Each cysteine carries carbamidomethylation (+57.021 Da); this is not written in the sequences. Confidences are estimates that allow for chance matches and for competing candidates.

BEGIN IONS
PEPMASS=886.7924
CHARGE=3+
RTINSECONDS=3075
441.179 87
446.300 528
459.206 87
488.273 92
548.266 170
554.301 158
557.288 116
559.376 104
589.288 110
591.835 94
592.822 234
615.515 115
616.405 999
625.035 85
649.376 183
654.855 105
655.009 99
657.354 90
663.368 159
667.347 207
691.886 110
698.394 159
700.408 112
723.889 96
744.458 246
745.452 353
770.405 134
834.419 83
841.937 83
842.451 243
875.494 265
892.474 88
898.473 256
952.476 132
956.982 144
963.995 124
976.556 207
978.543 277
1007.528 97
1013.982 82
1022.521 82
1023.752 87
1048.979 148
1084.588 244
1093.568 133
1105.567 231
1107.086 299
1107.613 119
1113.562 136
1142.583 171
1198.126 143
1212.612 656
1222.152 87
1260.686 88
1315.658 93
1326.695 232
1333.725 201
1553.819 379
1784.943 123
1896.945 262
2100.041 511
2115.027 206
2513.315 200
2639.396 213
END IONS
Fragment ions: {"y4": 446.300, "y5": 559.376, "y6": 616.405, "y7": 744.458, "y8": 875.494, "y9": 976.556, "y12": 1333.725, "y12 2+": 667.347, "y13 2+": 723.889, "b6": 698.394, "b8": 898.473, "b10": 1113.562, "b10 2+": 557.288, "b11": 1212.612, "b12 2+": 663.368, "b14": 1553.819, "b15 2+": 841.937, "b16 2+": 892.474, "b19": 2100.041, "b20 2+": 1107.086, "y23-NH3": 2513.315, "b10-H2O 2+": 548.266, "b12-NH3 2+": 654.855, "b17-H2O": 1896.945, "b22-H2O 2+": 1198.126}
Best candidate: KVQDQVAESQVIVEETMQGISIVK - 90%
PTMs: none
Formula: C114H196N30O40S
Error: -14.7 ppm
Matched intensity: 54%
Bonds covered: 12 of 23
Observed mass: 2657.355 Da
Order not shown by the fragments: K1-V6, A7-E8, S9-Q10, V13-E14, S21-K24

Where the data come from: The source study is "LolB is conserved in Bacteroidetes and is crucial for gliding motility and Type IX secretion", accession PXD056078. The specimen is from Flavobacterium johnsoniae. enzyme=trypsin. Source instrument: timsTOF Pro.